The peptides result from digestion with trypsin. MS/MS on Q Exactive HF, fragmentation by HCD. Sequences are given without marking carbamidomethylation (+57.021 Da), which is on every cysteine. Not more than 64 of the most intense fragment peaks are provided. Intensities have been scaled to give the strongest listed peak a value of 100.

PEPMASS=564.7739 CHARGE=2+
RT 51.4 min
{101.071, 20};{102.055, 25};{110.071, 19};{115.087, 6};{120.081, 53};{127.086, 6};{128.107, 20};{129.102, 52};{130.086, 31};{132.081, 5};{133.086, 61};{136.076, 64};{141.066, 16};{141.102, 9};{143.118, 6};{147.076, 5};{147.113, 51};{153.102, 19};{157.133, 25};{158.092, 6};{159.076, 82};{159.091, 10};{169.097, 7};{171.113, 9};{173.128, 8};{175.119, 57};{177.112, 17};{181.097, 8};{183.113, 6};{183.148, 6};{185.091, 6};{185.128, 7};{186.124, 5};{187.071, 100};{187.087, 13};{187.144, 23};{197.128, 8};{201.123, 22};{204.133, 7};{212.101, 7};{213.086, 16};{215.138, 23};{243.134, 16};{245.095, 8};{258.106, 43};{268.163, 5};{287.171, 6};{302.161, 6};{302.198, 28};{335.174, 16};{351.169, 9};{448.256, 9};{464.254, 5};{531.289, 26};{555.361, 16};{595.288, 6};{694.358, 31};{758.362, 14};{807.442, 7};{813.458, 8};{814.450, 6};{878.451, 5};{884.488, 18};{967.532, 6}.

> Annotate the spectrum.
129.102 y1-H2O, 130.086 y1-NH3, 136.076 Y immonium, 147.113 y1, 159.076 a2, 187.071 b2, 258.106 b3, 335.174 y3, 448.256 y4, 595.288 y5, 694.358 y6-CH4SO, 758.362 y6, 807.442 y7-CH4SO

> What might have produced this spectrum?
DAALYM(+15.99)IGMK [fairly high] or DAALYMIGM(+15.99)K [very low]
These differ only in where the modification sits.

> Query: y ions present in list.
y1, y3, y4, y5 and y6.

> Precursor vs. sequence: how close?
The computed m/z is 564.7750; the error is therefore -2.0 ppm.

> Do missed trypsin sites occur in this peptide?
Missed sites: 0.

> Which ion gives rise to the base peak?
m/z 187.071 is identified as b2, representing the first 2 residues (DA), charge 1+.